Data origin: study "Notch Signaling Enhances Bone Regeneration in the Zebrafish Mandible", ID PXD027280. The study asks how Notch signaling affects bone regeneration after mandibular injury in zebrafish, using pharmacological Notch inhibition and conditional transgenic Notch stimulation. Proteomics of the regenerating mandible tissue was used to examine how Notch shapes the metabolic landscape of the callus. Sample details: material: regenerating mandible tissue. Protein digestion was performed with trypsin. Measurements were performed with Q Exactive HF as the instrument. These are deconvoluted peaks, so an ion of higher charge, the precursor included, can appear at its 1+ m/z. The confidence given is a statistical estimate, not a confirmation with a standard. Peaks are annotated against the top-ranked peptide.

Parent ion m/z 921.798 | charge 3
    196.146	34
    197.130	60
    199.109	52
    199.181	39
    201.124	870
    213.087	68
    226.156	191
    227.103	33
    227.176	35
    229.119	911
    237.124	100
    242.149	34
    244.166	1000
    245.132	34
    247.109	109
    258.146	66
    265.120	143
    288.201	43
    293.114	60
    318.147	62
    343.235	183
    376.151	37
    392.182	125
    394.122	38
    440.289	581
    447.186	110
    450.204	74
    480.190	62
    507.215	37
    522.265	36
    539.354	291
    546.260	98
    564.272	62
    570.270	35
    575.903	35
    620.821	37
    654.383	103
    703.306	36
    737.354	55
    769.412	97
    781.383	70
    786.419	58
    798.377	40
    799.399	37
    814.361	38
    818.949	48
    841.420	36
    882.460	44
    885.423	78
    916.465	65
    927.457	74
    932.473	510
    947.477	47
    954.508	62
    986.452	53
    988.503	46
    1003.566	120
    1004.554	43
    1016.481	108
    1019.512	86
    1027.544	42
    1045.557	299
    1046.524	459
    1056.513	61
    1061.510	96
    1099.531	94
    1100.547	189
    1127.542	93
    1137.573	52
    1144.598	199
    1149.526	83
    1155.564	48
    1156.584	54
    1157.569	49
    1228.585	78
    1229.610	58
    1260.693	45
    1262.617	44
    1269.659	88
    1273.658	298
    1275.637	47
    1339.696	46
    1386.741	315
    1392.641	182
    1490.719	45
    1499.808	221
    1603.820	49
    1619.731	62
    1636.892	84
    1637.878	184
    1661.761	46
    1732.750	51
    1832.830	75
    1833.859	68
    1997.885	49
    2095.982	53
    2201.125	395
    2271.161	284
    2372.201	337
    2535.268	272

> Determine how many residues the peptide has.
The peptide has 24 residues.

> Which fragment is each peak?
244.166 y2 +PK, 343.235 y3 +V, 440.289 y4 +P, 539.354 y5 +V, 654.383 y6 +D, 769.412 y7 +D, 932.473 y8 +Y, 1045.557 y9 +L, 1273.658 y11 +EV, 1386.741 y12 +I, 1636.892 y14 +HL, 818.949 y14 2+, 954.508 y17 2+ +DGV, 1100.547 y19 2+ +YE, 2271.161 y20 +A, 2372.201 y21 +T, 2535.268 y22 +Y, 229.119 b2 +VE, 392.182 b3 +Y, 564.272 b5 +TA, 1490.719 b13, 916.465 b16 2+ +EVL, 226.156 y2-H2O, 1027.544 y9-H2O, 546.260 b5-H2O, 201.124 a2, 197.130 internal VP, 199.181 internal LI-CO, 227.176 internal LI, 237.124 internal YT-CO, 247.109 internal YT-H2O, 265.120 internal YT, 293.114 internal EY, 394.122 internal YDD

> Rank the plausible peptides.
VEYTAYEDGVHLIEVLYDDVPVPK
Confidence in the match: 98%
Alternatives: none

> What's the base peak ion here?
That's y2 at m/z 244.166, in other words the last 2 residues (PK), charge 1+.

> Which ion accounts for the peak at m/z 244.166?
Peak at m/z 244.166, assigned y2: the last 2 residues (PK), charge 1+.

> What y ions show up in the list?
y2, y3, y4, y5, y6, y7, y8, y9, y11, y12, y14, y17, y19, y20, y21 and y22.